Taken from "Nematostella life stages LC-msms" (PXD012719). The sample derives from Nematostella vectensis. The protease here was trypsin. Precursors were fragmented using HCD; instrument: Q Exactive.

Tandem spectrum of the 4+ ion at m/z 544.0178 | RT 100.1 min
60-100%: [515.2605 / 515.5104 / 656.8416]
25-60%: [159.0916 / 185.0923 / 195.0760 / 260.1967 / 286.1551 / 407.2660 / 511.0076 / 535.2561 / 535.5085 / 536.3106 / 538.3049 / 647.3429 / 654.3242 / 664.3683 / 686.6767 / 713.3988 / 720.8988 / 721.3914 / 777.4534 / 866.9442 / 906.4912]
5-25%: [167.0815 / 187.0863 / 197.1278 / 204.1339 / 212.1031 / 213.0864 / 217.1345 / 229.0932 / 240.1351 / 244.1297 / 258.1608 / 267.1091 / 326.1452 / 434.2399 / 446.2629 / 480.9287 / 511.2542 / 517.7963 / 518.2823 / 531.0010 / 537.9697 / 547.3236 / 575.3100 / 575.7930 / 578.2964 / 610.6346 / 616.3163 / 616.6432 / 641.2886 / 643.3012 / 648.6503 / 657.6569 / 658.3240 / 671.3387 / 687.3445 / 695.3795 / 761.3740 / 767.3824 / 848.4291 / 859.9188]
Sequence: DPNNYEKYDKEIQEFLK
Confidence: 0.99
Modifications: none
Precursor error: +2.1 ppm
Explained intensity: 56%
Cleavages seen: 14 of 16
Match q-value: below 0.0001
Protein's organism: Nematostella vectensis
Precursor neutral mass: 2172.042 Da
Residues whose order the peaks leave open: Y5-E6, L16-K17
Annotated peaks: a_2 at 185.0923, b_2-H2O at 195.0760, y_3++ at 204.1339, internal-PN at 212.1031, b_2 at 213.0864, internal-NN at 229.0932, internal-DK at 244.1297, y_2 at 260.1967, internal-PNN at 326.1452, y_3 at 407.2660, y_11+++ at 480.9287, y_16++++ at 515.2605, y_16++++ iso1 at 515.5104, y_8++ at 517.7963, y_4 at 536.3106, y_9++ at 575.3100, y_13+++ at 578.2964, y_14+++ at 616.3163, y_5-NH3 at 647.3429, y_15+++ at 654.3242, y_10++ at 656.8416, y_5 at 664.3683, y_16+++ at 686.6767, y_11++ at 720.8988, y_6 at 777.4534, y_13++ at 866.9442, y_7 at 906.4912
Likely also present: KLENGEIDWLTWK (3+, m/z 544.62): y_3 at 434.2399, y_4 at 547.3236, b_6 at 671.3387, y_6 at 848.4291